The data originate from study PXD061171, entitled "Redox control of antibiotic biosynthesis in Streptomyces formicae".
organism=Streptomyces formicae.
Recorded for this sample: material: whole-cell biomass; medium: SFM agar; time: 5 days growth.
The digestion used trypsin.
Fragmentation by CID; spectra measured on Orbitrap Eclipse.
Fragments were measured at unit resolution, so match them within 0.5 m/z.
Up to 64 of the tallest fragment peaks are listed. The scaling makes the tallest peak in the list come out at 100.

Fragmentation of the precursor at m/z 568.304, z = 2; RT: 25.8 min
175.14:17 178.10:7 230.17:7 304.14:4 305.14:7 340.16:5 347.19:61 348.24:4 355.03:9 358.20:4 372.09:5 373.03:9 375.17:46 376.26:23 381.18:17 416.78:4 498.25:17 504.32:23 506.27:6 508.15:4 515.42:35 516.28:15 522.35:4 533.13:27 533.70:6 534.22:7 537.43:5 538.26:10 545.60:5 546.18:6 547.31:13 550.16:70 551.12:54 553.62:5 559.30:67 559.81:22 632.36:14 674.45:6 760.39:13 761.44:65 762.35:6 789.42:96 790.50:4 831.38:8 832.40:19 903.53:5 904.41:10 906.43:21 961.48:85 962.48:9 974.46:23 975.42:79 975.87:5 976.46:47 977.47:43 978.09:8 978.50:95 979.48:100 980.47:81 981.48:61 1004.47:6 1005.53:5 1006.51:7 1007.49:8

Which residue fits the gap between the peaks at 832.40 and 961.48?
The gap equals 129.08 and corresponds to glutamate (E), which has a residue mass of 129.04.

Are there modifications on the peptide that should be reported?
Yes, the peptide has a TMTpro tag on the N-terminus.

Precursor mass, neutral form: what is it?
That works out to 1134.593 Da: (m/z − 1.00728) × 2.

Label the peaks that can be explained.
175.14 y1+ +R, 304.14 y2+ +E, 375.17 y3+ +A, 760.39 y6+ +QQE, 381.18 y6++, 376.26 b1+ +[+304.2071]-A, 761.44 b4+ +QQE, 832.40 b5+ +A, 961.48 b6+ +E, 358.20 y3-NH3+, 504.32 b2+ or y4+, 632.36 y5+ or b3+, 559.30 precursor-H2O++, 762.35 b4+ M+1, 962.48 b6+ M+1

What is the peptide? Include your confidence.
[+304.2071]-AQQEAER (99%)

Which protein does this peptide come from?
Putative membrane protein (KY5_2045, A0A291Q6F1), residues 19 to 25.

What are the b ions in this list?
b1, b4, b5 and b6.

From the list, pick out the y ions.
y1, y2, y3 and y6.

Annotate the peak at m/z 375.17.
At m/z 375.17: y3+, corresponding to the last 3 residues (AER), charge 1+.